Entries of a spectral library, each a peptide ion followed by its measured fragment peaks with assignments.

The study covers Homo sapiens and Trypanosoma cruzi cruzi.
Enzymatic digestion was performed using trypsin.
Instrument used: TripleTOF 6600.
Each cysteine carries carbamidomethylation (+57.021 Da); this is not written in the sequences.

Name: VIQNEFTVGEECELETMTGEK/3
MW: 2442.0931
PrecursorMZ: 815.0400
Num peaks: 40
102.06 16 imm. E
185.16 13 a2
187.07 15 internal GE
226.12 16
229.12 12
272.07 12
286.14 23 internal VGE
290.08 15 internal EC
316.12 14 internal GEE
333.18 21 y3
401.12 13
405.21 13 internal FTVG
434.22 38 y4
474.19 11
503.24 16
565.26 19 y5
573.26 12
584.30 23 b5
666.32 86 y6
670.34 12
684.35 14
731.37 18 b6
777.33 25 y7-H2O
795.36 100 y7
832.42 12 b7
856.44 11
908.44 78 y8
913.49 17 b8-H2O
914.44 14 b8-NH3
931.50 16 b8
971.47 22 b9-NH3
1019.48 13 y9-H2O
1037.48 62 y9
1059.59 12
1160.64 14
1195.59 12
1196.58 35
1197.53 85 y10
1326.57 29 y11
1385.74 15
Assignment confidence: confident, 99%